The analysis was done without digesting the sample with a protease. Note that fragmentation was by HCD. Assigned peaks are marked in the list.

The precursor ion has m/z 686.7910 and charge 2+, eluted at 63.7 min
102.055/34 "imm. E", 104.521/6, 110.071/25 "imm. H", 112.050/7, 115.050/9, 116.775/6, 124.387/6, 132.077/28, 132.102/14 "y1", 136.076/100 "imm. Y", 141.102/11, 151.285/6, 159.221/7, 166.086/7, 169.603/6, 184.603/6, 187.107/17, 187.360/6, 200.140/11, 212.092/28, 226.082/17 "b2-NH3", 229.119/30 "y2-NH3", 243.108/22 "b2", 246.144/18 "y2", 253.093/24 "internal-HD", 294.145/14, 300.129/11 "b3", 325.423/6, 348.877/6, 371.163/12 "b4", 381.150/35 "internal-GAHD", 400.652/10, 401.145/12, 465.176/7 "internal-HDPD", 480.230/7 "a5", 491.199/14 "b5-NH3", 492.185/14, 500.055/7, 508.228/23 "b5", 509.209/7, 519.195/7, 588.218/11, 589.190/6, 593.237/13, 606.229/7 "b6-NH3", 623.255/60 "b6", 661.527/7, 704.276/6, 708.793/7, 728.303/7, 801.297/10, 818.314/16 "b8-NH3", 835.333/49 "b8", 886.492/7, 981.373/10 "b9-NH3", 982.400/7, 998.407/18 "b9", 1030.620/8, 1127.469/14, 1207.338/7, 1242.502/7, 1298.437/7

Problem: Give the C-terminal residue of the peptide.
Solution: L/I, that is, leucine or isoleucine.

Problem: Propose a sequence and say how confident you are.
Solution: NQGAHDPDYENI
Confidence: almost certain
Alternatives: none found